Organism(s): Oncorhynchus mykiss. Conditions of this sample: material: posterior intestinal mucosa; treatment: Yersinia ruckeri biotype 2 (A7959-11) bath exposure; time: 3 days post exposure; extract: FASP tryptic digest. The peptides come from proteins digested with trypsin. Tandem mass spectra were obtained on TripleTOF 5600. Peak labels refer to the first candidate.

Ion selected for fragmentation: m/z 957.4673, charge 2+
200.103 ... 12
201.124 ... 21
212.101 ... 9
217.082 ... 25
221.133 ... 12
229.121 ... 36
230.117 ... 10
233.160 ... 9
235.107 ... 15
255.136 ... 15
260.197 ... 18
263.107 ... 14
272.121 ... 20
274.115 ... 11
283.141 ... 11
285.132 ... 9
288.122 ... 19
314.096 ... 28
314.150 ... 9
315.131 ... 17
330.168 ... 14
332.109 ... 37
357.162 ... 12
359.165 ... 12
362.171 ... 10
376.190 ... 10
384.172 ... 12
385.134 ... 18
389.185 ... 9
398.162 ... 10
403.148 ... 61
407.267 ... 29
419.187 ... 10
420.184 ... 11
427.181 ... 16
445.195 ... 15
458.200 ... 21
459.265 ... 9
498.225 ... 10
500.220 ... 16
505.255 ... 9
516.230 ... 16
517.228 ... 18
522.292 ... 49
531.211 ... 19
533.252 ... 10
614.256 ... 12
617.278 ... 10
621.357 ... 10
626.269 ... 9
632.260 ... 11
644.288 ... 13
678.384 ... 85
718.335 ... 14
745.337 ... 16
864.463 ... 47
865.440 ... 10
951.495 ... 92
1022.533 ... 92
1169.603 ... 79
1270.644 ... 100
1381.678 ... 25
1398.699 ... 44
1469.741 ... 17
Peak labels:
y_2 260.197
y_3 407.267
y_4 522.292
y_5 621.357
y_6 678.384
y_7 864.463
y_8 951.495
y_9 1022.533
y_10 1169.603
y_11 1270.644
y_12 1398.699
y_13 1469.741
b_2 229.121
b_3 330.168
b_4 445.195
b_5 516.230
b_6 644.288
b_7 745.337
y_12-NH3 1381.678
b_4-H2O 427.181
b_5-H2O 498.225
b_6-H2O 626.269
a_2 201.124
AQ internal 200.103
DT internal 217.082
DAQ internal 315.131
DTD internal 332.109
VDF internal 362.171
DFL internal 376.190
DTDA internal 403.148
Proposed peptide: IDTDAQTFASWGVDFLK - high, 99%
Elemental formula: C88H128N20O28
Precursor mass error: -0.3 ppm
Explained intensity: 70%
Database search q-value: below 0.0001
Protein: Alpha-galactosidase (LOC110490166, A0A060WL01)
Residues: 140-156
Species: Oncorhynchus mykiss
Neutral mass: 1912.920 Da